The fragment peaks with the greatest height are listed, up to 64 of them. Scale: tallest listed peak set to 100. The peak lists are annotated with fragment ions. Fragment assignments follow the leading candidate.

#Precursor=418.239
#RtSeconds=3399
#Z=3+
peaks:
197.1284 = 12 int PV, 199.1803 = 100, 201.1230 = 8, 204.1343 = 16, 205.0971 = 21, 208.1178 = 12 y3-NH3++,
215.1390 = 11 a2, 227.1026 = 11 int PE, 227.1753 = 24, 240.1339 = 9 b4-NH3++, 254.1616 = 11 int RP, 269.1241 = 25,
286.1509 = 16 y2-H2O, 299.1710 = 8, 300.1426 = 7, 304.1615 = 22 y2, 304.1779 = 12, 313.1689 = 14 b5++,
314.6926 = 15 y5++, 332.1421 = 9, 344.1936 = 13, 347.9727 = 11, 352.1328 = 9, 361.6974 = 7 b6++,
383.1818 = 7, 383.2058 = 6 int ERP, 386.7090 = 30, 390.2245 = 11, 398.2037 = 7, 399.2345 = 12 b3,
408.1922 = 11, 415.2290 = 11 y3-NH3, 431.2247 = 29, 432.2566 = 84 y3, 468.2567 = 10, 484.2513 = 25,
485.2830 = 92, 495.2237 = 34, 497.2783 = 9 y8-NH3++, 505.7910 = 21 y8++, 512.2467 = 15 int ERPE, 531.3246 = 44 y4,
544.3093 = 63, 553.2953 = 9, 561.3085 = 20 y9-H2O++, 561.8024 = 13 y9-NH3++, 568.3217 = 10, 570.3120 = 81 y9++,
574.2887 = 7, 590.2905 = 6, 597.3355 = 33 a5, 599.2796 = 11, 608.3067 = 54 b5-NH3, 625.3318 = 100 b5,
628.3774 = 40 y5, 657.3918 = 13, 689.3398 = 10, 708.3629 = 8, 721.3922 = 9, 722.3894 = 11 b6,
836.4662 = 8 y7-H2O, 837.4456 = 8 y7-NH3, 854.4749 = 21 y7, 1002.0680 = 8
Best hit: IERPEPVKER [0.99]
Molecular formula: C54H93N17O17
Explained intensity: 52%
Cleavages seen: 7 of 9
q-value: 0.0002
Protein's organism: Chlorobaculum tepidum
Cleavage: one end was not made by the enzyme

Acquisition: This sample is of Chlorobaculum tepidum TLS origin. Enzymatic digestion was performed using trypsin. Fragmentation | HCD.